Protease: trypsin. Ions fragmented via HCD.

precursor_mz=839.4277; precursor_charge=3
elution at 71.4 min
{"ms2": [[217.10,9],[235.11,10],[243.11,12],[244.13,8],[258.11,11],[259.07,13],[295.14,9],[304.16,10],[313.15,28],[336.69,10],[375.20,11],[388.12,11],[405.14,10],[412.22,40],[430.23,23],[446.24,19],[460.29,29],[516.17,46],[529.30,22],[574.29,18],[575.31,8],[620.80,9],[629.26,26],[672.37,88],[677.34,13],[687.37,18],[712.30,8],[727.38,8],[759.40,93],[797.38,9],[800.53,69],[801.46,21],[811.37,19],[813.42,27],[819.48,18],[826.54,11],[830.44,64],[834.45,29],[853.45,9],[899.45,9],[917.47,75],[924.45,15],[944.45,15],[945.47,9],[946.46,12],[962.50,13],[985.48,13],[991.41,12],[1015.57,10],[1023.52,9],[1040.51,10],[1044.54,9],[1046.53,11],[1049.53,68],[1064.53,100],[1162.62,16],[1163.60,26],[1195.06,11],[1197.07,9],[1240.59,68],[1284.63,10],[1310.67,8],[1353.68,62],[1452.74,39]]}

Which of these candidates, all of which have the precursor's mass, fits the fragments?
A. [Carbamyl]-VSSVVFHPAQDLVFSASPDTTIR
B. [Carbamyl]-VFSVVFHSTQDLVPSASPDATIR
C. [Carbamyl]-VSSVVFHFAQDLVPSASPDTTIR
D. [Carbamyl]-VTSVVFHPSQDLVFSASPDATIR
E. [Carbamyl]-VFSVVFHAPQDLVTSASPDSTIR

Choice D, [Carbamyl]-VTSVVFHPSQDLVFSASPDATIR. Compare the matched b and y ions: 1 for A, 9 for B, 2 for C, 17 for D and 2 for E.

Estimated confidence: very high
Ions assigned: 1064.53: y10, 759.40: y7, 672.37: y6, 917.47: y9, 1240.59: b11, 830.44: y8, 1353.68: b12, 412.22: b4-H2O, 1452.74: b13, 460.29: y4, 313.15: b3-H2O, 813.42: b7, 1163.60: y11, 430.23: b4, 529.30: b5, 985.48: y18-H2O(2+), 677.34: b12(2+), 1046.53: y10-H2O, 336.69: y6(2+), 235.11: internal-FS, 899.45: y9-H2O, 217.10: internal-FS-H2O, 620.80: b11(2+), 244.13: b2